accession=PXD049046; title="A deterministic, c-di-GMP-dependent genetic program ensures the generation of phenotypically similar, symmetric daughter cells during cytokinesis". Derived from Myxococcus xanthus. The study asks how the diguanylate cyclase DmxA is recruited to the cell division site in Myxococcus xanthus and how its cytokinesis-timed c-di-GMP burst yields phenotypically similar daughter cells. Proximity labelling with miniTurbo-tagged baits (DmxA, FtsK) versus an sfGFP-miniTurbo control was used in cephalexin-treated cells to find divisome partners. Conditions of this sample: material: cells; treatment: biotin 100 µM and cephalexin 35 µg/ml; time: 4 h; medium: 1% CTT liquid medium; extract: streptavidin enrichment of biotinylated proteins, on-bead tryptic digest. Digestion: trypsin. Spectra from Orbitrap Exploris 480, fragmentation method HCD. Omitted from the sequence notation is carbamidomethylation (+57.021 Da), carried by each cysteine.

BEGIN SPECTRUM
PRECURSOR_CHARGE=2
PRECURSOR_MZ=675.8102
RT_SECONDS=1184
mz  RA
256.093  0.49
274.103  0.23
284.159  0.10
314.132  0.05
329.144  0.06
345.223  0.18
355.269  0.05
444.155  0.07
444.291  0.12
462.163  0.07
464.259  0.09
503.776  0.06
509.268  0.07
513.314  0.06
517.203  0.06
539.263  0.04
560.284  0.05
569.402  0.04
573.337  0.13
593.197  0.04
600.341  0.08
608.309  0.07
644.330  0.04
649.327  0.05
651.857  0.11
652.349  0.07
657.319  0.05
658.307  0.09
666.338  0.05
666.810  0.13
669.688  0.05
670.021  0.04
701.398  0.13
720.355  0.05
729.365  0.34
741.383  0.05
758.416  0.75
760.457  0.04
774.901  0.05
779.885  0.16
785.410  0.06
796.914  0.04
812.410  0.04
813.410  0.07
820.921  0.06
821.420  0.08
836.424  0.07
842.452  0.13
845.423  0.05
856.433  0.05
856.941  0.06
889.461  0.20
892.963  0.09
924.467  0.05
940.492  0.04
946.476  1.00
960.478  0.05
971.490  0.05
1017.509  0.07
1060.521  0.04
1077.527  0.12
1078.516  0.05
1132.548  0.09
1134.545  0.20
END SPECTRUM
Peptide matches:
* DTGMGMGQEVLGR: 0.99
Modifications: none | Molecular formula: C53H91N17O20S2 | Intensity explained: 55% | Backbone bonds with an ion: 9 of 12 | Precursor neutral mass: 1349.606 Da | Residues the ladder does not order: D1-T2, L11-R13
Peak annotations: 256.093 -> b3-H2O | 274.103 -> b3 | 345.223 -> y3 | 444.155 -> b5-H2O | 444.291 -> y4 | 462.163 -> b5 | 539.263 -> y10++ | 573.337 -> y5 | 593.197 -> b6 | 666.810 -> prec-H2O++ | 701.398 -> y6 | 741.383 -> y7-NH3 | 758.416 -> y7 | 889.461 -> y8 | 946.476 -> y9 | 1077.527 -> y10 | 1134.545 -> y11